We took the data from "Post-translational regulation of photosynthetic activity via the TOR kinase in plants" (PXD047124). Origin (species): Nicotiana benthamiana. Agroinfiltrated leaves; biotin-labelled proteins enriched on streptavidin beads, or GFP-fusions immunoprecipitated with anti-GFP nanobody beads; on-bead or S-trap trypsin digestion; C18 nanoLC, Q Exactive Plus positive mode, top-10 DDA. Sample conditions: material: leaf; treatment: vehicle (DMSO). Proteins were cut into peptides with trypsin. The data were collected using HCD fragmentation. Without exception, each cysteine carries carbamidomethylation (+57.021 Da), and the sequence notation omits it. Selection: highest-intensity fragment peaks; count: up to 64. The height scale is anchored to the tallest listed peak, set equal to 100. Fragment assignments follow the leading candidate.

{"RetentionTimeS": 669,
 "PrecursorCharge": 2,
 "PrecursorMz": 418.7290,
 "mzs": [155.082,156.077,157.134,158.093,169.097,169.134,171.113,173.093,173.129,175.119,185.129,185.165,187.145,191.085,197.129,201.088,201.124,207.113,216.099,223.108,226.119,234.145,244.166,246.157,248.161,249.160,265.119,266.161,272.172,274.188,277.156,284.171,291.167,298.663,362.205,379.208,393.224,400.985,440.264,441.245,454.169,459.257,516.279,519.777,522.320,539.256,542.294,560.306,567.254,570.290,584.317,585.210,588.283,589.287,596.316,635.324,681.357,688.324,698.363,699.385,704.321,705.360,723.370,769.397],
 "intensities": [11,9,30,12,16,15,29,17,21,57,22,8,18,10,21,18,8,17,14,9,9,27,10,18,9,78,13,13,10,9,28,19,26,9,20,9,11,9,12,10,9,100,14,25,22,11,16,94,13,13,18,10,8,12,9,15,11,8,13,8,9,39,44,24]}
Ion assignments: y(2)+ at 234.145 | y(3)+ at 291.167 | y(4)+ at 362.205 | y(5)+ at 459.257 | y(6)+ at 560.306 | y(7)+ at 723.370 | b(2)+ at 277.156 | y(4)-NH3++ at 173.093 | y(5)-H2O+ at 441.245 | y(6)-H2O+ at 542.294 | y(7)-H2O+ at 705.360 | a(2)+ at 249.160 | int AGS at 216.099 | int PAG at 226.119
Suggested sequence: IYTPAGSK (99%)
Modifications: none; Calculated mass: 835.4440 Da; Precursor error: -0.6 ppm; Intensity explained: 41%; Cleavages seen: 6 of 7; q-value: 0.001